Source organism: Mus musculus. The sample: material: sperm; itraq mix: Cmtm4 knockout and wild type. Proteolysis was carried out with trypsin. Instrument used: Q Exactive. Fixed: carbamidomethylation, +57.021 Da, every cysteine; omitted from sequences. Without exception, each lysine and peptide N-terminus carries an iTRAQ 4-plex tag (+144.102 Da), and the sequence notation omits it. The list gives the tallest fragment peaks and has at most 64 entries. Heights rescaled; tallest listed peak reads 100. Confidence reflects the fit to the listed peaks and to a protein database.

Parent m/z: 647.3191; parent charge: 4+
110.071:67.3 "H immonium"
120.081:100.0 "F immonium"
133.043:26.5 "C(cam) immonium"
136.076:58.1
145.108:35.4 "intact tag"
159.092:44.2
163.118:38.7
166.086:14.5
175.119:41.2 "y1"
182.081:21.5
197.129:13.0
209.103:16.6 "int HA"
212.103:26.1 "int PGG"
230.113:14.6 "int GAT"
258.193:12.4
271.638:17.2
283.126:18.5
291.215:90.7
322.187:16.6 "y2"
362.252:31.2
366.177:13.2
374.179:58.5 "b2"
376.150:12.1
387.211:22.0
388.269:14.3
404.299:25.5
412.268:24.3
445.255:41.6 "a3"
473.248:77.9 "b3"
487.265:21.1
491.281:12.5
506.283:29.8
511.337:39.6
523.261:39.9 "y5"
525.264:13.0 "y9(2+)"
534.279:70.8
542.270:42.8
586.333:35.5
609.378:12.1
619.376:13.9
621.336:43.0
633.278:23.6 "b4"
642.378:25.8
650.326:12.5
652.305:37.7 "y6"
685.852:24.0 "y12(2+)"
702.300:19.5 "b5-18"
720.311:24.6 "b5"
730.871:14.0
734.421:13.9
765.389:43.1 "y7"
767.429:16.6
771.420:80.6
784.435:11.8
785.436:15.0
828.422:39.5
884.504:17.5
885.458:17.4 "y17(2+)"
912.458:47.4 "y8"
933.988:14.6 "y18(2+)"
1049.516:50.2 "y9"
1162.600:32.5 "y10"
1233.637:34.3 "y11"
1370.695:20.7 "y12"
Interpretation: DNVCSPGGATIHALHFLESGGFR
Probability correct: 0.99
Modifications: only the fixed ones; Molecular formula: C110[13C]3H172N33[15N]O34S; Calculated mass: 2585.2567 Da; Bonds covered: 15 of 22; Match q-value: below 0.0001; Protein match: Pyrroline-5-carboxylate reductase 2 (Pycr2, Q922Q4); Taxon: Mus musculus; Order not fixed by the main ion series: D1-N2, G7-I11, S19-G21